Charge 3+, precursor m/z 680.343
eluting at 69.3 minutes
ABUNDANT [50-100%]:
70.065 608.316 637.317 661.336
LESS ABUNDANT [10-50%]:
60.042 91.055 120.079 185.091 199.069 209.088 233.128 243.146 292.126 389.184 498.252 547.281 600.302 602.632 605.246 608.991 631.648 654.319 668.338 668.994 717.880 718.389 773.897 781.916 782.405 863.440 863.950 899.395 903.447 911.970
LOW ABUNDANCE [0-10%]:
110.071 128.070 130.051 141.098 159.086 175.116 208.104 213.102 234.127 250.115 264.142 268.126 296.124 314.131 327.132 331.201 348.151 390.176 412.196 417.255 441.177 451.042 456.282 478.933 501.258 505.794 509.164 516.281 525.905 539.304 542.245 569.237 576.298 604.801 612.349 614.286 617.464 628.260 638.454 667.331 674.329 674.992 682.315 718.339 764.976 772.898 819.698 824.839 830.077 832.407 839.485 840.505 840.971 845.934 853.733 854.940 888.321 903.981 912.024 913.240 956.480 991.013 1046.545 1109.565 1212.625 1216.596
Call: (ac)-SSPYQILDNRPLDHWR
Confidence: 99%
Formula: C91H135N27O27
Calculated mass: 2038.0021 Da
Cleavages seen: 11 of 15
Order not shown by the fragments: N9-R10, P11-D13, H14-W15
Fragment annotation: 70.065 imm. P, 110.071 imm. H, 130.051 b(1), 175.116 y(1), 199.069 b(2)-H2O, 296.124 b(3)-H2O, 314.131 b(3), 348.151 SPY internal, 498.252 y(3), 547.281 y(8)(2+), 604.801 y(9)(2+), 605.246 b(5), 608.316 y(14)(3+), 661.336 y(10)(2+), 674.329 parent-H2O(3+), 717.880 y(11)(2+), 718.339 b(6), 772.898 y(12)-H2O(2+), 781.916 y(12)(2+), 854.940 y(13)-NH3(2+), 863.440 y(13)(2+), 863.950 y(13)(2+) iso1, 903.447 y(14)-NH3(2+), 911.970 y(14)(2+), 1216.596 b(10)

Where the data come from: The sample is from Morus alba. The sample was digested using trypsin. Fragmentation was carried out by CID, with 6550 iFunnel Q-TOF LC/MS as the instrument.